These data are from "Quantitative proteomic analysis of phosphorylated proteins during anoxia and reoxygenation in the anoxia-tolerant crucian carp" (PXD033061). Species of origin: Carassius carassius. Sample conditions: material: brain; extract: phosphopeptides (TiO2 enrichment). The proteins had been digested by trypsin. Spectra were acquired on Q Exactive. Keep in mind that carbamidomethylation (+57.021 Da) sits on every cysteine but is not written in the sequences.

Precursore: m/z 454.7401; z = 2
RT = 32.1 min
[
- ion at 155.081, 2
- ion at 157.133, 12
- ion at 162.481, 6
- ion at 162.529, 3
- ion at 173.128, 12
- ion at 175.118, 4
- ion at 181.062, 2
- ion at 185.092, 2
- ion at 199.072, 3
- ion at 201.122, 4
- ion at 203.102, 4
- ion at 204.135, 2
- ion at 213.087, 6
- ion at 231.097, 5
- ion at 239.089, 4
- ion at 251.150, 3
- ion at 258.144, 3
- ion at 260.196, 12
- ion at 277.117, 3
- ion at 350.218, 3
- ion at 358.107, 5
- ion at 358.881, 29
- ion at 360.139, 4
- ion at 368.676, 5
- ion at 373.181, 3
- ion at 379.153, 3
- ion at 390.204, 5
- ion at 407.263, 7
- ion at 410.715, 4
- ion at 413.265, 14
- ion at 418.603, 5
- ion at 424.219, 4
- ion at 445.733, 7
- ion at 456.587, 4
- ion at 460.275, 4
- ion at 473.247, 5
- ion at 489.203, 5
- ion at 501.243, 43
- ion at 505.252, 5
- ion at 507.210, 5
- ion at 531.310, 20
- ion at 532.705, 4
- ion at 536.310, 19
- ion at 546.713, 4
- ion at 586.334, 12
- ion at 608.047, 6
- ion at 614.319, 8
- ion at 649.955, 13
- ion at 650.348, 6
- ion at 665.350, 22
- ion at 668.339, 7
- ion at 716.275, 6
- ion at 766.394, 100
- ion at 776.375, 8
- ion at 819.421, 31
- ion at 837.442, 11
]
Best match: AATEEFLK, probability 0.65; or AATEEFIK, probability 0.30
Leucine and isoleucine cannot be told apart here.
Neutral mass: 907.466 Da
Fragment annotation for the first candidate: 766.394 is y6, 819.421 is y7-H2O, 665.350 is y5, 536.310 is y4, 260.196 is y2, 837.442 is y7, 407.263 is y3, 445.733 is prec-H2O^2, 390.204 is internal-EFL, 507.210 is internal-TEEF, 360.139 is internal-TEE, 410.715 is y7-NH3^2